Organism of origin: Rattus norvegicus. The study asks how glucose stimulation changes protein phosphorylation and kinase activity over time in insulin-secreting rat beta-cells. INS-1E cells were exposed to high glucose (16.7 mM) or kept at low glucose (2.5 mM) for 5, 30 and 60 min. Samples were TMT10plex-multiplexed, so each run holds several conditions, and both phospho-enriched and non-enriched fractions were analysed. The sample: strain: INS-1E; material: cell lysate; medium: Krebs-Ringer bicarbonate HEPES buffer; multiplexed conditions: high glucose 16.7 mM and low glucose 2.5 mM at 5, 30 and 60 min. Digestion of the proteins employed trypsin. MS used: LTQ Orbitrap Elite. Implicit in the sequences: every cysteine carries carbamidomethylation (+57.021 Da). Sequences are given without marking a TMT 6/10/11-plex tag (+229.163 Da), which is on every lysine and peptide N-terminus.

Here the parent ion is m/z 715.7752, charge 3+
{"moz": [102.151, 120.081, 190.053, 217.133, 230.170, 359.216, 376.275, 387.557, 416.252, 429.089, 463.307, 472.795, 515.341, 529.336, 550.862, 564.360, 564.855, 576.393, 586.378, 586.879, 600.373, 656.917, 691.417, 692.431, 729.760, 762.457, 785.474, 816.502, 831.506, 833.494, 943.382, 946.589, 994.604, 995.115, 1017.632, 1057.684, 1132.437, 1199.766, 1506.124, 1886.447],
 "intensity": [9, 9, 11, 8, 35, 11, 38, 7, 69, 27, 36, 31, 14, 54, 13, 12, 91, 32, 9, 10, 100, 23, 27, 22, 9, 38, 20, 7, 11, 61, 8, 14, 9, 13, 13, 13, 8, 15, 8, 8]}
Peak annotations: 376.28: y1+ +K | 463.31: y2+ +S | 576.39: y3+ +L | 691.42: y4+ +D | 762.46: y5+ +A | 833.49: y6+ +A | 946.59: y7+ +I | 359.22: b1+ +E | 831.51: b3+ +KD | 416.25: b3++ | 472.80: b4++ +I | 529.34: b5++ +L | 564.86: b6++ +A | 600.37: b7++ +A | 656.92: b8++ +I | 692.43: b9++ +A | 785.47: b11++ +AD | 586.38: int KDI | 230.17: cleaved tag
Peptide: EKDILAAIAADLSK (prob. 99%)
PTMs: only the fixed ones; Formula: C88[13C]12H172N19[15N]3O28; Monoisotopic mass: 2144.3025 Da; Share of listed intensity explained: 76%; Bonds covered: 12 of 13; Neutral mass: 2144.304 Da; Residues whose order the peaks leave open: K2-D3